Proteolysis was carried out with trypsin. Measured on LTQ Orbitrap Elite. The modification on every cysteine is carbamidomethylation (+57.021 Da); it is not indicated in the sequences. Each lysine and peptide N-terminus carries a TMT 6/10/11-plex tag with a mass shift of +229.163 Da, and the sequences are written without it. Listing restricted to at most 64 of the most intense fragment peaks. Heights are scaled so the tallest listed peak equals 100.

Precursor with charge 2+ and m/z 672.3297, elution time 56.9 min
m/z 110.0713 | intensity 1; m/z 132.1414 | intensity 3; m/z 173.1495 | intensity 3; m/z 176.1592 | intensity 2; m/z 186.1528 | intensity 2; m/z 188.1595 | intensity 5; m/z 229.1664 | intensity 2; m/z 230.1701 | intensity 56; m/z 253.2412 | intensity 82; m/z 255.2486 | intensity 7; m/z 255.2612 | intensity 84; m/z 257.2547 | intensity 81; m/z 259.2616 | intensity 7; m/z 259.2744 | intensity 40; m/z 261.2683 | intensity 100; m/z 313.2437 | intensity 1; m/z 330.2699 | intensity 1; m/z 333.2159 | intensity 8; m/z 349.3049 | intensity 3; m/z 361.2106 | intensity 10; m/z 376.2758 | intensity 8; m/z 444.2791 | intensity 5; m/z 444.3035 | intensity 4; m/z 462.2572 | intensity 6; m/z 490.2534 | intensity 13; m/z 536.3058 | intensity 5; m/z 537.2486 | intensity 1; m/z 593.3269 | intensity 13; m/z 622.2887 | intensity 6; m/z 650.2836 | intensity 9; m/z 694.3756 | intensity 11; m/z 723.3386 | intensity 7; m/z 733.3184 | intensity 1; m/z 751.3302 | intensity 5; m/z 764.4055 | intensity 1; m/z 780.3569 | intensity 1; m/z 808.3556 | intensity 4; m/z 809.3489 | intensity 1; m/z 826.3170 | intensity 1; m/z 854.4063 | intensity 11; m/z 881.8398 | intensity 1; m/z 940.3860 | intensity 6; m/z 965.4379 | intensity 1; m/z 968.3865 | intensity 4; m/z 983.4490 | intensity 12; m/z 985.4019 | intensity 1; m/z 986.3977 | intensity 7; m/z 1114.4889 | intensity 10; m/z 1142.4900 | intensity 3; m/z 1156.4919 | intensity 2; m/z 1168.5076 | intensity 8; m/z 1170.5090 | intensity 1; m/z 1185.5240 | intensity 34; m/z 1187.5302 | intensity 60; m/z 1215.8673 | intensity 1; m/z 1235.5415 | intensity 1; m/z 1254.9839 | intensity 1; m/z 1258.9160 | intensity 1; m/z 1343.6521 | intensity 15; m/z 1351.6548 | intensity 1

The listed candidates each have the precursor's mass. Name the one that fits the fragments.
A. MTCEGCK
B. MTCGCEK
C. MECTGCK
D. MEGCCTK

C = MECTGCK.

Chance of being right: 0.99
Peak assignments:
| m/z | ion |
|---|---|
| 376.2758 | y1 |
| 536.3058 | y2 |
| 593.3269 | y3 |
| 694.3756 | y4 |
| 854.4063 | y5 |
| 983.4490 | y6 |
| 361.2106 | b1 |
| 490.2534 | b2 |
| 650.2836 | b3 |
| 751.3302 | b4 |
| 808.3556 | b5 |
| 968.3865 | b6 |
| 965.4379 | y6-H2O |
| 733.3184 | b4-H2O |
| 333.2159 | a1 |
| 462.2572 | a2 |
| 622.2887 | a3 |
| 723.3386 | a4 |
| 780.3569 | a5 |
| 940.3860 | a6 |
| 1343.6521 | p |
| 230.1701 | whole tag |